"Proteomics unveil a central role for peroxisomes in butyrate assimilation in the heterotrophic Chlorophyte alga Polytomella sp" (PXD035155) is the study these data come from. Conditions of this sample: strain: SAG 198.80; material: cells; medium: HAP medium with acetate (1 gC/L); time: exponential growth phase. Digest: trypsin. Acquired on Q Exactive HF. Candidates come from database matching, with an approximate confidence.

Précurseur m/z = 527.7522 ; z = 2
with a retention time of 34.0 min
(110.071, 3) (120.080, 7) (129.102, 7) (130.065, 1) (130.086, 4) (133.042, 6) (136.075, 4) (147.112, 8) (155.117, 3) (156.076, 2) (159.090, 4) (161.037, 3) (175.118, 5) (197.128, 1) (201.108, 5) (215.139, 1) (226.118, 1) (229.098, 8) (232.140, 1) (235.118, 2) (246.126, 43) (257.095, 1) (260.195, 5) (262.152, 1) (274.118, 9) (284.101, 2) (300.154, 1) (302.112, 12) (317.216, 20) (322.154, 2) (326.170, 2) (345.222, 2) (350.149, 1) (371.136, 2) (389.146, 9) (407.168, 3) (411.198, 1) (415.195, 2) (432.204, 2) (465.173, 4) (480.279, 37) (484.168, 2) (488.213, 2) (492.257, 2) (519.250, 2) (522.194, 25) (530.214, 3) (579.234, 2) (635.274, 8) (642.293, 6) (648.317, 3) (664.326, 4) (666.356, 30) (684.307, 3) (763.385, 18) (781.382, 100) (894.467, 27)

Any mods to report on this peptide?
Yes, the peptide carries carbamidomethylation on C1.

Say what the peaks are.
147.112 y1 +K | 260.195 y2 +L | 317.216 y3 +G | 480.279 y4 +Y | 666.356 y5 +W | 781.382 y6 +D | 894.467 y7 +L | 274.118 b2 +C[+57.0215]L | 389.146 b3 +D | 129.102 y1-H2O | 130.086 y1-NH3 | 371.136 b3-H2O | 133.042 a1 | 246.126 a2 | 302.112 internal DW | 322.154 internal WY-CO | 350.149 internal WY | 407.168 internal WYG | 415.195 internal LDW | 465.173 internal DWY | 522.194 internal DWYG | 136.075 imm Y | 159.090 imm W

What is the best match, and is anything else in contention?
C[+57.0215]LDWYGLK
Probability: 0.99

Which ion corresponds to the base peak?
m/z: 781.382 | Ion: y6 | Description: the last 6 residues (DWYGLK), charge 1+

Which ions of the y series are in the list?
y1, y2, y3, y4, y5, y6 and y7.

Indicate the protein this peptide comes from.
Uncharacterized protein (PPAR00522_LOCUS350, A0A7S0UMB8, Polytomella parva), residues 74 to 81.